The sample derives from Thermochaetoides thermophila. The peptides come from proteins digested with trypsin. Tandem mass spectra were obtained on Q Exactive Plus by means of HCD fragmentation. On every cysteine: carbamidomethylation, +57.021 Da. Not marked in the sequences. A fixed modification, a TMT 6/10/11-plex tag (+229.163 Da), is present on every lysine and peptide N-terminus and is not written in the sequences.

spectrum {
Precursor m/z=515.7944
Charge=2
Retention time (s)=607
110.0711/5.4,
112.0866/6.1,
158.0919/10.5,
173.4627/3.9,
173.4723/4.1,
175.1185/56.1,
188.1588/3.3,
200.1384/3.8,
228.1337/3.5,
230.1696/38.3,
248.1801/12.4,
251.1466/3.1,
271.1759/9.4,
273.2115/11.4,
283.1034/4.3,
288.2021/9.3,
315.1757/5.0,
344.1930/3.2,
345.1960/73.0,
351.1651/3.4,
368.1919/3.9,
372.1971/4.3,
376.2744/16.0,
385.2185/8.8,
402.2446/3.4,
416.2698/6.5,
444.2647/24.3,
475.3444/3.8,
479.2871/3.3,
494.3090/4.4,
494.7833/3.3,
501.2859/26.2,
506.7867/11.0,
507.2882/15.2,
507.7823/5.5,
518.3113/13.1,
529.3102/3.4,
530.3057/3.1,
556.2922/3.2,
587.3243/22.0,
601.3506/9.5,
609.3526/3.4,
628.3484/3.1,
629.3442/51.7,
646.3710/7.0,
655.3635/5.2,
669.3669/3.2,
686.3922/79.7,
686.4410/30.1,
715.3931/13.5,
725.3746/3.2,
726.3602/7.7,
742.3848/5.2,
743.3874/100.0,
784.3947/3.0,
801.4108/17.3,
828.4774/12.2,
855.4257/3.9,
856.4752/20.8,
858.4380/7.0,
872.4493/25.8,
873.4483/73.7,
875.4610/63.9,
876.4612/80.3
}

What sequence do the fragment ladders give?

The precursor ion (m/z 515.7944, charge 2+) has a neutral mass of 1029.574 Da.

y ladder (C-terminus first), start = water + proton (19.018):
y1 175.1185: +156.1007 = R
y2 288.2021: +113.0836 = L/I
y3 402.2446: +114.0425 = N
y4 530.3057: +128.0611 = Q
y5 587.3243: +57.0186 = G
y6 686.3922: +99.0679 = V
From the last y ion up to MH+: 344.19 = D with the terminal +229.16

b series, read from the N-terminus, beginning at a proton (1.007):
b1 345.1960: +344.1887 = D with the terminal +229.16
b2 444.2647: +99.0687 = V
b3 501.2859: +57.0212 = G
b4 629.3442: +128.0583 = Q
b5 743.3874: +114.0432 = N
b6 856.4752: +113.0878 = L/I
Between the last b ion and the whole peptide (MH+ - H2O): 156.10 = R

The spectrum is assigned to DVGQNIR, calculated mass 1029.577 Da. These steps cannot tell L from I.

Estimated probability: 99%
Ions assigned:
- b5, 743.39
- y6, 686.39
- b1, 345.20
- y1, 175.12
- b4, 629.34
- cleaved tag, 230.17
- b3, 501.29
- b2, 444.26
- y5, 587.32
- b6, 856.48
- a5, 715.39
- a6, 828.48
- precursor-H2O²⁺, 506.79
- y1-NH3, 158.09
- a4, 601.35
- y2-NH3, 271.18
- y2, 288.20
- y3-NH3, 385.22
- b5-NH3, 726.36
- a2, 416.27
- immonium R-NH3, 112.09
- internal NI-CO, 200.14
- internal NI, 228.13
- y3, 402.24
- y6-NH3, 669.37
- b5-H2O, 725.37
- y4, 530.31